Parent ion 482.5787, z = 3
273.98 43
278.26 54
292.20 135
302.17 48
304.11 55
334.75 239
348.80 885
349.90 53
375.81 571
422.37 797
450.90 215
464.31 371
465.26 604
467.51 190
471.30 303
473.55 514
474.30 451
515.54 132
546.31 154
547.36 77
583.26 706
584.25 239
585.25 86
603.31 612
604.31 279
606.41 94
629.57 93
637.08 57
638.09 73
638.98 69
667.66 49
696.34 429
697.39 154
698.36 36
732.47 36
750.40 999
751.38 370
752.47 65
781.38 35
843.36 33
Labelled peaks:
- 304.11: y2 +ER
- 546.31: y4 +EI
- 603.31: y5 +G
- 302.17: y5++
- 750.40: y6 +F
- 375.81: y6++
- 583.26: b5
- 292.20: b5++
- 696.34: b6 +L
- 348.80: b6++
- 843.36: b7 +F
- 422.37: b7++
- 450.90: b8++ +G
- 515.54: b9++ +E
- 732.47: y6-H2O
- 584.25: b5 M+1
- 604.31: y5 M+1
- 697.39: b6 M+1
- 751.38: y6 M+1
Suggested sequence: HNAM[Oxidation]ILFGEIER
Certainty: 0.95
Modifications: oxidation on M4 | Chemical formula: C63H100N18O19S | Calculated mass: 1444.7133 Da | Error: +0.7 ppm | Share of listed intensity explained: 66% | Bonds covered: 6 of 11 | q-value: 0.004 | Observed mass: 1444.714 Da | Specificity: one end was not made by the enzyme | Order not shown by the fragments: H1-I5, E11-R12

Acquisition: The biological source of the sample is Arabidopsis thaliana. The proteins underwent trypsin digestion. MS instrument: LTQ Orbitrap Velos. Expect fragment mass errors of up to 0.5 m/z.